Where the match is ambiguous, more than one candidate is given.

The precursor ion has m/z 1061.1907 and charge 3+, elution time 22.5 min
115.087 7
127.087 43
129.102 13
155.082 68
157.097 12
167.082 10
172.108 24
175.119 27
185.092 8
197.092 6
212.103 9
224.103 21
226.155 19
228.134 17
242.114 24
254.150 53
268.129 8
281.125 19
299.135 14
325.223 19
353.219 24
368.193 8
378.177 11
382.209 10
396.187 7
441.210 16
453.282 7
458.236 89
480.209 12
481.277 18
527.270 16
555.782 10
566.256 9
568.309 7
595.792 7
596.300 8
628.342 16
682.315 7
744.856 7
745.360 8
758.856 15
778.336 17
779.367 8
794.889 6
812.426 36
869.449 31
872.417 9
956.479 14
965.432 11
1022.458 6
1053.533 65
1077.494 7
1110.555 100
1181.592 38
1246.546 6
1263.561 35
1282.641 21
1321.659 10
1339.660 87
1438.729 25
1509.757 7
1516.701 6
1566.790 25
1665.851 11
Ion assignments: {"y12": 1110.555, "y4": 458.236, "y15": 1339.660, "b2": 155.082, "y11": 1053.533, "int(PGV)": 254.150, "a2": 127.087, "y13": 1181.592, "y8": 812.426, "b14": 1263.561, "y9": 869.449, "y1": 175.119, "y18": 1566.790, "y16": 1438.729, "b3": 242.114, "int(PGVV)": 353.219, "y14": 1282.641, "b3-H2O": 224.103, "b4-H2O": 281.125, "int(PGVVGA)": 481.277, "int(VGA)": 228.134, "b9": 778.336, "y11++": 527.270, "y4-NH3": 441.210, "y6": 628.342, "b17++": 758.856, "y10": 956.479, "b4": 299.135, "int(GV-CO)": 129.102, "int(GV)": 157.097, "int(PP[Oxidation]GPD)": 480.209, "b5-H2O": 378.177, "y19": 1665.851, "y12++": 555.782, "y15-H2O": 1321.659, "int(PS-H2O)": 167.082, "b7": 566.256, "b20++": 872.417, "a5": 368.193, "int(GPP[Oxidation])": 268.129, "int(PS)": 185.092, "b5": 396.187, "b12": 1077.494, "y17": 1509.757, "b17": 1516.701}
Leading candidate: GPSGPP[Oxidation]GPDGNKGEPGVVGAVGTAGPSGPSGLPGER
Assignment confidence: 70%
Precursor neutral mass: 3180.550 Da

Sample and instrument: Sample origin: Homo sapiens. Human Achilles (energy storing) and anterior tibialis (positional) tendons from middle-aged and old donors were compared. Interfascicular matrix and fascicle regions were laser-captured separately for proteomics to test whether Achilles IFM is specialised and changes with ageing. The sample: material: Achilles tendon; extract: fascicle (laser capture). The sample was digested using trypsin. Spectra were acquired on Q Exactive.